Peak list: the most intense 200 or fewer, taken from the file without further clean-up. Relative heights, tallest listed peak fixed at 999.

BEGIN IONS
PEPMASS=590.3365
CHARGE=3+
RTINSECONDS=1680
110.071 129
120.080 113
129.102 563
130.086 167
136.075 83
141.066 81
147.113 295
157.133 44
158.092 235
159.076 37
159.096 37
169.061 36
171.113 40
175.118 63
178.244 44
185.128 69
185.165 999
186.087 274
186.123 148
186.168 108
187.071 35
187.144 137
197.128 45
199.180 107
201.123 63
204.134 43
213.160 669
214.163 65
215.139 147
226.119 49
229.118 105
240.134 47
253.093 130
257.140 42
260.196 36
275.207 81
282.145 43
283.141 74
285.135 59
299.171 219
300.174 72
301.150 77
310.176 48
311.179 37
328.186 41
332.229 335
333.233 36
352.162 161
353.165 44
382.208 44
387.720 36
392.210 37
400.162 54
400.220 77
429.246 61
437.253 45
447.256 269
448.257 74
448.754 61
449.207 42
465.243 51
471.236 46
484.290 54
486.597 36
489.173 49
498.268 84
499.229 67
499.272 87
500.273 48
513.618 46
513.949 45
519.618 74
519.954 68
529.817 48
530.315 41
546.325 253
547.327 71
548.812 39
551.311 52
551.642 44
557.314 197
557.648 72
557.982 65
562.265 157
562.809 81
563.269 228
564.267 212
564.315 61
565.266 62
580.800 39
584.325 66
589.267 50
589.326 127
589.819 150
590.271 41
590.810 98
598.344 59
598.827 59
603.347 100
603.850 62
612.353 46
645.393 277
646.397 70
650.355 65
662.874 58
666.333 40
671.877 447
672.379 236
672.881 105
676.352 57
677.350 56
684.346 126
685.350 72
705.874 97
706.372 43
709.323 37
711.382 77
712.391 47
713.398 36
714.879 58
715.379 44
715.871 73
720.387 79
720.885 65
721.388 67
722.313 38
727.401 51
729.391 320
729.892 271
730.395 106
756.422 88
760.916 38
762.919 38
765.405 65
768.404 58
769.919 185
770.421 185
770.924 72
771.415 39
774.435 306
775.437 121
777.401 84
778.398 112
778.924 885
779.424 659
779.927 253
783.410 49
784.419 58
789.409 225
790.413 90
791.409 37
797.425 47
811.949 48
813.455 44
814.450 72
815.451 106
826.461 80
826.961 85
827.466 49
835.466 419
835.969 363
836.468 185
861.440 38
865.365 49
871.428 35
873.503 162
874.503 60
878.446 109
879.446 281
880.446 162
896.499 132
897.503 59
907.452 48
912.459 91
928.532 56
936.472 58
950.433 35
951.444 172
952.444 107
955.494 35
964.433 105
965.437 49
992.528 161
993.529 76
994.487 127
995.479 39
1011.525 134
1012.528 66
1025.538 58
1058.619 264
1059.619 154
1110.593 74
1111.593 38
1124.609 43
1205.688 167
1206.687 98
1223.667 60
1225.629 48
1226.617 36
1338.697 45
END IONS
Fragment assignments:
110.071  immonium H
120.080  immonium F
129.102  y1-H2O+
130.086  y1-NH3+
147.113  y1+
185.165  a2+
186.123  int(GK)
186.168  a2+ isotope
201.123  int(VE-CO)
213.160  b2+
214.163  b2+ isotope
229.118  int(VE)
253.093  int(DH)
257.140  int(HF-CO)
275.207  y2+
285.135  int(HF)
301.150  int(N[Deamidated]GK)
328.186  int(LVD)
332.229  y3+
333.233  y3+ isotope
352.162  int(VDH)
353.165  int(VDH) isotope
387.720  y7++
400.162  int(DHF)
400.220  int(VN[Deamidated]GK)
429.246  y4-H2O+
437.253  y8++
447.256  y4+
448.257  y4+ isotope
465.243  int(LVDH)
486.597  y13+++
499.229  int(VDHF)
519.618  y14+++
519.954  y14+++ isotope
529.817  y10++
530.315  y10++ isotope
546.325  y5+
547.327  y5+ isotope
557.314  y15+++
557.648  y15+++ isotope
557.982  y15+++ 2nd isotope
562.809  b10++
564.315  b5+
603.347  y11++
603.850  y11++ isotope
645.393  y6+
646.397  y6+ isotope
662.874  y12-H2O++
671.877  y12++
672.379  y12++ isotope
672.881  y12++ 2nd isotope
711.382  b6+
712.391  b6+ isotope
713.398  b6+ 2nd isotope
720.387  y13-H2O++
720.885  y13-H2O++ isotope
721.388  y13-H2O++ 2nd isotope
729.391  y13++
729.892  y13++ isotope
730.395  y13++ 2nd isotope
756.422  y7-H2O+
768.404  b7+
769.919  y14-H2O++
770.421  y14-H2O++ isotope
770.924  y14-H2O++ 2nd isotope
774.435  y7+
775.437  y7+ isotope
778.924  y14++
779.424  y14++ isotope
779.927  y14++ 2nd isotope
811.949  b15++
826.461  y15-H2O++
826.961  y15-H2O++ isotope
827.466  y15-H2O++ 2nd isotope
835.466  y15++
835.969  y15++ isotope
836.468  y15++ 2nd isotope
873.503  y8+
874.503  y8+ isotope
896.499  b8+
897.503  b8+ isotope
1058.619  y10+
1059.619  y10+ isotope
1124.609  b10+
1205.688  y11+
1206.687  y11+ isotope
1223.667  b11+
Sequence: VLVDHFGKVEVVN[Deamidated]GKK [very high, 99%]
PTMs: deamidation on N13; Share of listed intensity explained: 62%; Bonds covered: 15 of 15; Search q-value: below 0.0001; Measured neutral mass: 1767.988 Da

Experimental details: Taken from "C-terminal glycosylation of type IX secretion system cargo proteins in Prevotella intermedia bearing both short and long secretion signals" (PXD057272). Biological source: Prevotella intermedia ATCC 25611 = DSM 20706. Sample conditions: strain: ATCC 25611; medium: brain-heart infusion and tryptic soy broth with hemin, vitamin K and cysteine; time: 24 h growth. Digested with trypsin. Measured on Orbitrap Fusion Lumos.